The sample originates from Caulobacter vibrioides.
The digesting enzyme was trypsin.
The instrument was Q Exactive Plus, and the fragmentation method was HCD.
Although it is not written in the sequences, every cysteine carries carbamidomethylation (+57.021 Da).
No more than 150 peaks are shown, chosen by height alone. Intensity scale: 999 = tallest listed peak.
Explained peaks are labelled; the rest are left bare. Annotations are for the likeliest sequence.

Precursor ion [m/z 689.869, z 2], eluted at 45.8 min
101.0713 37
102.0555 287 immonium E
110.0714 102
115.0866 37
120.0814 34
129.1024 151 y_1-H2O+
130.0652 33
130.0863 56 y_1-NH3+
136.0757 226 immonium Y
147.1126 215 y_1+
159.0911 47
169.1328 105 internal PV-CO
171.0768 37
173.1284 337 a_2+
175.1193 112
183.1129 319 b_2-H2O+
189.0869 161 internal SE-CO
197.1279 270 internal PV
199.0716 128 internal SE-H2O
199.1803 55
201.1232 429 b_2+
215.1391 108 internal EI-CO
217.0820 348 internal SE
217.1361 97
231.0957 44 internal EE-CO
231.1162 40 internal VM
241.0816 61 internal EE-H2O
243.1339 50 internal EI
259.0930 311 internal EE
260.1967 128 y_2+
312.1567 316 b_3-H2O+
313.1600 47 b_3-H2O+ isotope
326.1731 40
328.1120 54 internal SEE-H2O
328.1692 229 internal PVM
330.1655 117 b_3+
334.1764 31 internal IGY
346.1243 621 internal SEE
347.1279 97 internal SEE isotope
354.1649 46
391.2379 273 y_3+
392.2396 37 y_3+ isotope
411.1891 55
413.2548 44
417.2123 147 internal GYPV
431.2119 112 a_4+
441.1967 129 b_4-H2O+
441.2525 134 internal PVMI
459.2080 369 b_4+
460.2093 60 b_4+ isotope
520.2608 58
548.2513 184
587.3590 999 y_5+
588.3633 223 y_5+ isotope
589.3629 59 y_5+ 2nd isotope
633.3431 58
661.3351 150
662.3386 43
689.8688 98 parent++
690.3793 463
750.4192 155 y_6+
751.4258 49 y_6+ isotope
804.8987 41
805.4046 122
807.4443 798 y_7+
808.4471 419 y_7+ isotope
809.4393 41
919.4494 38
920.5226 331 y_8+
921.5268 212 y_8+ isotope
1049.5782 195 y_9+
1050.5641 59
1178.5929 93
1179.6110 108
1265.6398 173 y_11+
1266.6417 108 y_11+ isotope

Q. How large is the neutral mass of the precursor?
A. The value is 1377.723 Da, the product of (m/z − 1.00728) and 2.

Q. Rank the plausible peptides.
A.
1. ISEEIGYPVMIK, 99%